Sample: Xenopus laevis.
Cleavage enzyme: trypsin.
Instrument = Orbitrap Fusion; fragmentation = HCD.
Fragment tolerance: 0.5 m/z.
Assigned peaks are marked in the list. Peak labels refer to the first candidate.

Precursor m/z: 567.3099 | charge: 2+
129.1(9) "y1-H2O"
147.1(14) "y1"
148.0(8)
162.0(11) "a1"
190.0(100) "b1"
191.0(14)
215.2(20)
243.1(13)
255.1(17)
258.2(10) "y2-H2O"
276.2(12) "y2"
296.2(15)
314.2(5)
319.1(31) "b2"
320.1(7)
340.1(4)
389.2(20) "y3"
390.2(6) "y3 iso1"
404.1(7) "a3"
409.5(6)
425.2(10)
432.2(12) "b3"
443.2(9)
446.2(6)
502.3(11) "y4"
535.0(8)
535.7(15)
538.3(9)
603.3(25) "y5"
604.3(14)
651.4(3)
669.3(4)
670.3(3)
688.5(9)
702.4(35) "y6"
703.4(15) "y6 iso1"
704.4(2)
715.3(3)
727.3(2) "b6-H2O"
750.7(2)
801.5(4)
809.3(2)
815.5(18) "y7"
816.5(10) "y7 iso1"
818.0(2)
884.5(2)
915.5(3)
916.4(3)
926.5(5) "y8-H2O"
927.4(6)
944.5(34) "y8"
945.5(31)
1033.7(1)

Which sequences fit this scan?
  [Acetyl]-M[Oxidation]ELVTILEK - very strong, 99%

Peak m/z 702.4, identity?
m/z 702.4 is assigned as y6, that is, the last 6 residues (VTILEK), charge 1+.

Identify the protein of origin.
Importin subunit beta (kpnb1, P52297), residues 1 to 9 (not unique: other genes encoding it, 3).